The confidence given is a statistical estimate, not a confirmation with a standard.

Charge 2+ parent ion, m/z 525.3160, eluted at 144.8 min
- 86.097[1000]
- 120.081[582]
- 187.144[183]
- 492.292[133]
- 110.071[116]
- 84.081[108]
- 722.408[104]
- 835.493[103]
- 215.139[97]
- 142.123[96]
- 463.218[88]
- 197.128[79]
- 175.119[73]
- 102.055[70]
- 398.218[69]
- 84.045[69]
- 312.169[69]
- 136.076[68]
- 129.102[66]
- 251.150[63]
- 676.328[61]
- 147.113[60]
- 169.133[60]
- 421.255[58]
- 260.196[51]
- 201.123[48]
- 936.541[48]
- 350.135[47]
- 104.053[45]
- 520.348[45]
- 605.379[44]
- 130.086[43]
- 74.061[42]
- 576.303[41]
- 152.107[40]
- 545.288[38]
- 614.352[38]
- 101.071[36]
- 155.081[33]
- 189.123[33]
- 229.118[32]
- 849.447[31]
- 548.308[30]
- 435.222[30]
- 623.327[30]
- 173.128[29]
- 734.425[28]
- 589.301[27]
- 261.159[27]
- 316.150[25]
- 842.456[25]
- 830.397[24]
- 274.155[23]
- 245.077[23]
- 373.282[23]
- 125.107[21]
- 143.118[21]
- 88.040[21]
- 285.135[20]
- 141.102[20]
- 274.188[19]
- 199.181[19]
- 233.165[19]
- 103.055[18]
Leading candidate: LTLSDFLIK, probability 99%
Modified residues: none
Chemical formula: C50H84N10O14
Theoretical neutral mass: 1048.6168 Da
Precursor mass error: +0.6 ppm
Taxon: Mus musculus
Residues the ladder does not order: S4-D5
Ions assigned:
- 86.097[1000] L/I immonium
- 120.081[582] F immonium
- 187.144[183] a2
- 492.292[133] ?
- 110.071[116] ?
- 84.081[108] K-NH3 immonium
- 722.408[104] y6
- 835.493[103] y7
- 215.139[97] b2
- 142.123[96] ?
- 463.218[88] internal LSDF
- 197.128[79] b2-H2O
- 175.119[73] ?
- 102.055[70] ?
- 398.218[69] ?
- 84.045[69] ?
- 312.169[69] ?
- 136.076[68] ?
- 129.102[66] y1-H2O
- 251.150[63] ?
- 676.328[61] ?
- 147.113[60] y1
- 169.133[60] ?
- 421.255[58] ?
- 260.196[51] y2
- 201.123[48] internal LS
- 936.541[48] y8
- 350.135[47] internal SDF
- 104.053[45] ?
- 520.348[45] y4
- 605.379[44] ?
- 130.086[43] y1-NH3
- 74.061[42] T immonium
- 576.303[41] ?
- 152.107[40] ?
- 545.288[38] ?
- 614.352[38] ?
- 101.071[36] ?
- 155.081[33] ?
- 189.123[33] ?
- 229.118[32] ?
- 849.447[31] ?
- 548.308[30] ?
- 435.222[30] ?
- 623.327[30] ?
- 173.128[29] internal LS-CO
- 734.425[28] ?
- 589.301[27] ?
- 261.159[27] internal FL
- 316.150[25] internal LSD
- 842.456[25] ?
- 830.397[24] ?
- 274.155[23] ?
- 245.077[23] ?
- 373.282[23] y3
- 125.107[21] ?
- 143.118[21] ?
- 88.040[21] D immonium
- 285.135[20] ?
- 141.102[20] ?
- 274.188[19] ?
- 199.181[19] ?
- 233.165[19] internal FL-CO
- 103.055[18] ?

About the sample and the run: Sample species: Mus musculus. Conditions of this sample: genotype: wild type. Proteolysis: trypsin. For these measurements the instrument was Q Exactive Plus and fragmentation was done by HCD.